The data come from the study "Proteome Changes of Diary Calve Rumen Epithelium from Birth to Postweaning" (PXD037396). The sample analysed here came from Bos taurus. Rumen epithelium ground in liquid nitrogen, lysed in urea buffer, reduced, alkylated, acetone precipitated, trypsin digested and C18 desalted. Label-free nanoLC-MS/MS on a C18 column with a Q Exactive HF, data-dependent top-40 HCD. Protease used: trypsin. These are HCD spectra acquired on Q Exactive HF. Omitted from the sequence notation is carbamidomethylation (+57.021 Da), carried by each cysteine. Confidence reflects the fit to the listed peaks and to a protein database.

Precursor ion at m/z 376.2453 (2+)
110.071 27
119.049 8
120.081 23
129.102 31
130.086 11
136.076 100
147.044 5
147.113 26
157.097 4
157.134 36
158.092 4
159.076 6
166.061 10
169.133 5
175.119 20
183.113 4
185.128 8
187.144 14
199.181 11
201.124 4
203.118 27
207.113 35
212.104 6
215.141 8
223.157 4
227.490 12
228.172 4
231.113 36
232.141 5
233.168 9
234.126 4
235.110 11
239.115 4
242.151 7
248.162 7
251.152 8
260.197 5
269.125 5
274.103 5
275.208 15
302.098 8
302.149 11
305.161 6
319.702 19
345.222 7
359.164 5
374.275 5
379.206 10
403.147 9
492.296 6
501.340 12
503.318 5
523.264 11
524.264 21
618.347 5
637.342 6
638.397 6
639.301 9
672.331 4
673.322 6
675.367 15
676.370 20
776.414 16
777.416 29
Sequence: IHAGLLK
Estimated probability: 0.98
Modifications: none
Formula: C35H62N10O8
Mass error: +1.1 ppm
Backbone bonds with an ion: 5 of 6
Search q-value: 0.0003
Protein: Pyridoxal-dependent decarboxylase domain-containing protein 1 (PDXDC1, A7MBC2)
Order not fixed by the main ion series: A3-G4
Identified fragments: [(110.07, "immonium H"), (129.10, "y1-H2O"), (130.09, "y1-NH3"), (147.11, "y1"), (223.16, "a2"), (251.15, "b2"), (260.20, "y2"), (319.70, "y6^2+"), (379.21, "b4"), (492.30, "b5"), (501.34, "y5"), (638.40, "y6")]
Likely also present: YALTGDEVKK (3+), giving b2 235.11, y2 275.21, y3 374.28, y4 503.32, y5 618.35, y6 675.37, y7 776.41